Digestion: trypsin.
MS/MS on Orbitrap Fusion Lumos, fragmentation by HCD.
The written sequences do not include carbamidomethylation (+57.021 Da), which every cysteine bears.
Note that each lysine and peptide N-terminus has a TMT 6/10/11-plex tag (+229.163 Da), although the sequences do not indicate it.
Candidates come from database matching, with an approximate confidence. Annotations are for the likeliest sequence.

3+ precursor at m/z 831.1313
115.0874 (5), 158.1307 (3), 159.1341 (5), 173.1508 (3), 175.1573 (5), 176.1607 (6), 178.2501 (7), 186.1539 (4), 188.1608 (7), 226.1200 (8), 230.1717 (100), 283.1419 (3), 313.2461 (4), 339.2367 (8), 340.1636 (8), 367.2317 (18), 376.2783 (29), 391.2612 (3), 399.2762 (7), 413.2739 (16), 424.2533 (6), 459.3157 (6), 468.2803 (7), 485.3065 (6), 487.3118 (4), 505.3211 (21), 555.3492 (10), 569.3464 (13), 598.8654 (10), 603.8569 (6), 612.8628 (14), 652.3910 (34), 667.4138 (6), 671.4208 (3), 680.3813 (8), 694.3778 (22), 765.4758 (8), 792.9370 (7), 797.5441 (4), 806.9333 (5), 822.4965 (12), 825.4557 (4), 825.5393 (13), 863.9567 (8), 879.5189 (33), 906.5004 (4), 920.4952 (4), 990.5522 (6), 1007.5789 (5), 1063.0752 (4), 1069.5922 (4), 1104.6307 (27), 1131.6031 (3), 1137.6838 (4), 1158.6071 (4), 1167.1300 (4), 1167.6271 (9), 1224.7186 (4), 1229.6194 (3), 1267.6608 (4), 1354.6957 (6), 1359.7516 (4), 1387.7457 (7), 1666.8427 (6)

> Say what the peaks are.
376.2783 [y(1) +K]; 505.3211 [y(2) +E]; 652.3910 [y(3) +F]; 765.4758 [y(4) +I]; 822.4965 [y(5) +G]; 879.5189 [y(6) +G]; 1007.5789 [y(7) +Q]; 1104.6307 [y(8) +P]; 1267.6608 [y(9) +M[Dioxidation]]; 1354.6957 [y(10) +S]; 1666.8427 [y(13) +PSQ]; 1063.0752 [y(15)^2 +TK]; 367.2317 [b(1) +H]; 468.2803 [b(2) +T]; 825.5393 [b(3) +K]; 413.2739 [b(3)^2]; 1137.6838 [b(6) +PSQ]; 569.3464 [b(6)^2]; 1224.7186 [b(7) +S]; 612.8628 [b(7)^2]; 1387.7457 [b(8) +M[Dioxidation]]; 694.3778 [b(8)^2]; 806.9333 [b(10)^2 +PQ]; 863.9567 [b(12)^2 +GG]; 920.4952 [b(13)^2 +I]; 487.3118 [y(2)-H2O]; 990.5522 [y(7)-NH3]; 603.8569 [b(7)-H2O^2]; 339.2367 [a(1)]; 797.5441 [a(3)]; 1359.7516 [a(8)]; 825.4557 [parent-NH3^3]; 226.1200 [internal PQ]; 283.1419 [internal PQG]; 340.1636 [internal PQGG]; 459.3157 [internal TK]; 230.1717 [tag ion]

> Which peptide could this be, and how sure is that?
- HTKPSQSM[Dioxidation]PQGGIFEK 90%